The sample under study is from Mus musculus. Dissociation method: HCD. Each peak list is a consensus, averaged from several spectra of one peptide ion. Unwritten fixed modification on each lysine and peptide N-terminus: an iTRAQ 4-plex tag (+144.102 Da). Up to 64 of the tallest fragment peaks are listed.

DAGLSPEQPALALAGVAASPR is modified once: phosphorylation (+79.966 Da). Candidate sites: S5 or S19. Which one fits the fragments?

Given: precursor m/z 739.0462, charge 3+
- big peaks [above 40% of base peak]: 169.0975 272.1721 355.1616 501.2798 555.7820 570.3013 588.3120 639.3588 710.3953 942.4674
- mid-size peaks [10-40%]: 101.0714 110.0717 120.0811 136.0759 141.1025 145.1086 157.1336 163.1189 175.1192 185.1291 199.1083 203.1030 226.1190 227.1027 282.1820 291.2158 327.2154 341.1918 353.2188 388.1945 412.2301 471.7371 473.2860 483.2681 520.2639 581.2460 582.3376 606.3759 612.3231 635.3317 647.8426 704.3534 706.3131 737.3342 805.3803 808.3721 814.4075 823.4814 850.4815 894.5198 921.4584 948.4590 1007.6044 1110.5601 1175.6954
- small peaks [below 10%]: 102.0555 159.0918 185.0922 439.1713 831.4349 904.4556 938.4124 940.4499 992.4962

The modification sits at S19, so the peptide is DAGLSPEQPALALAGVAAS(+79.97)PR. Ion evidence (b5 at 588.3120, y7 at 737.3342 and b8 at 942.4674) fits S19, not S5.

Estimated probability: 99%
Explained peaks:
* 175.1192 = y1
* 272.1721 = y2
* 439.1713 = y3
* 581.2460 = y5
* 737.3342 = y7
* 808.3721 = y8
* 921.4584 = y9
* 992.4962 = y10
* 388.1945 = b3
* 501.2798 = b4
* 588.3120 = b5
* 814.4075 = b7
* 942.4674 = b8
* 1110.5601 = b10
* 341.1918 = y3-98
* 412.2301 = y4-98
* 582.3376 = y6-98
* 639.3588 = y7-98
* 710.3953 = y8-98
* 823.4814 = y9-98
* 894.5198 = y10-98
* 1007.6044 = y11-98
* 1175.6954 = y13-98
* 483.2681 = b4-18
* 570.3013 = b5-18
* 473.2860 = a4
* 141.1025 = internal-PA-28
* 157.1336 = internal-AL-28
* 169.0975 = internal-PA
* 185.0922 = internal-SP
* 185.1291 = internal-AL
* 199.1083 = internal-PE-28
* 226.1190 = internal-QP
* 227.1027 = internal-PE
* 282.1820 = internal-PAL
* 353.2188 = internal-PALA
* 355.1616 = internal-PEQ
* 101.0714 = immonium Q
* 102.0555 = immonium E
* 145.1086 = tag ion